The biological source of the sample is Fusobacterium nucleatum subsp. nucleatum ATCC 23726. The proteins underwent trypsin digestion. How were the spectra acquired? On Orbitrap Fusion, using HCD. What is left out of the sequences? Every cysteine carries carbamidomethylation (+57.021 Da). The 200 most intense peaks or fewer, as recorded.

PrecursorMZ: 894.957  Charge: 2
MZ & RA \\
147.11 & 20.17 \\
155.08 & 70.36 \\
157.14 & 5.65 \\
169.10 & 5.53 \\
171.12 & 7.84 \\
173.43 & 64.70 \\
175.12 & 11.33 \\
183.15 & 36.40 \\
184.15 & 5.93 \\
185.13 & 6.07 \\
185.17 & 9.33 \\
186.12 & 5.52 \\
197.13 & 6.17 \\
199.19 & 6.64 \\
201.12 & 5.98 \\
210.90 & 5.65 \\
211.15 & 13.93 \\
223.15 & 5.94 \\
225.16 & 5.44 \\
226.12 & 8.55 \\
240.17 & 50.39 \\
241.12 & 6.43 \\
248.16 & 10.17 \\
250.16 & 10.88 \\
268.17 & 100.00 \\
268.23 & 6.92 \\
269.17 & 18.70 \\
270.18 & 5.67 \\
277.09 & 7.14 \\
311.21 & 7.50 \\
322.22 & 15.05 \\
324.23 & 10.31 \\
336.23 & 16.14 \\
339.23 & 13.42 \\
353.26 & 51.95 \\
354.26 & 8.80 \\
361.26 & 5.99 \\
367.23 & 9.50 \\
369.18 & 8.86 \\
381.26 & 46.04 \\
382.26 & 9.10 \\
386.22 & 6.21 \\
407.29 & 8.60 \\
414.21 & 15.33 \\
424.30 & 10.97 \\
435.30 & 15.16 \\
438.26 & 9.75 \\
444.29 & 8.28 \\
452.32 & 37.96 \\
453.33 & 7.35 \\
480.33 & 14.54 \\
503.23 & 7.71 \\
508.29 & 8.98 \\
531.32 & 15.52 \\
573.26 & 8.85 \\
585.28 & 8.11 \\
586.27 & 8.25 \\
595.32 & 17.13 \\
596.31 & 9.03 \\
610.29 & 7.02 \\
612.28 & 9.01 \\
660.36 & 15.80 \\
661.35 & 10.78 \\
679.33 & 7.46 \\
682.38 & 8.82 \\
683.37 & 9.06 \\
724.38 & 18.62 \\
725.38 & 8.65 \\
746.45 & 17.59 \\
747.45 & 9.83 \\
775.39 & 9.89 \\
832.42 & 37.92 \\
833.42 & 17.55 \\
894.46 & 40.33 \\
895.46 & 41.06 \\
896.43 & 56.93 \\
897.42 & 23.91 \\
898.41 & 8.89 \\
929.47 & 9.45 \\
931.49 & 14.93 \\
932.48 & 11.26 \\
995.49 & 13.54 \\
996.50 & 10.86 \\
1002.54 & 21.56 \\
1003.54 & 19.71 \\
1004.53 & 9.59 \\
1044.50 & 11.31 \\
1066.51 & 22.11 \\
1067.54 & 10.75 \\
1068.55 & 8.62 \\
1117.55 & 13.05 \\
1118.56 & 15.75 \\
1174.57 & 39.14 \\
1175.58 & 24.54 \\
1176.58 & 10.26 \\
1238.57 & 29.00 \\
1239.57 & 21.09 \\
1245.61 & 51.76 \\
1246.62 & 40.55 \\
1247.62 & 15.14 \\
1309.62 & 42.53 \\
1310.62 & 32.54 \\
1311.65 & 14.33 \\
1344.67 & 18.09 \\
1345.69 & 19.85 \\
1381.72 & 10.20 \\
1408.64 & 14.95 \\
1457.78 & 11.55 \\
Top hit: GPILVAGDAVGDESM(+15.99)LTK
Estimated confidence: 99%
Calculated mass: 1787.8975 Da; Explained intensity: 49%; Bond coverage: 12 of 17; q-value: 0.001; Protein: phosphoserine phosphatase (FN0091, Q8RH24); Location: 308-325; Organism: Fusobacterium nucleatum; Residues whose order the peaks leave open: G1-P2, G7-D8, V10-D12, M15-L16
Fragment ions:
  147.11 y1
  248.16 y2
  508.29 y4
  595.32 y5
  724.38 y6
  995.49 y9
  1066.51 y10
  1238.57 y12
  1309.62 y13
  1408.64 y14
  155.08 b2
  268.17 b3
  381.26 b4
  480.33 b5
  444.29 y4-64
  531.32 y5-64
  660.36 y6-64
  931.49 y9-64
  1117.55 y11-64
  1174.57 y12-64
  1245.61 y13-64
  1344.67 y14-64
  250.16 b3-18
  240.17 a3
  353.26 a4
  324.23 PIL internal
  269.17 b3 isotope
  354.26 a4 isotope
  382.26 b4 isotope
  725.38 y6 isotope
  996.50 y9 isotope
  1175.58 y12-64 isotope
  1176.58 y12-64 2nd isotope
  1239.57 y12 isotope
  1246.62 y13-64 isotope
  1247.62 y13-64 2nd isotope
  1310.62 y13 isotope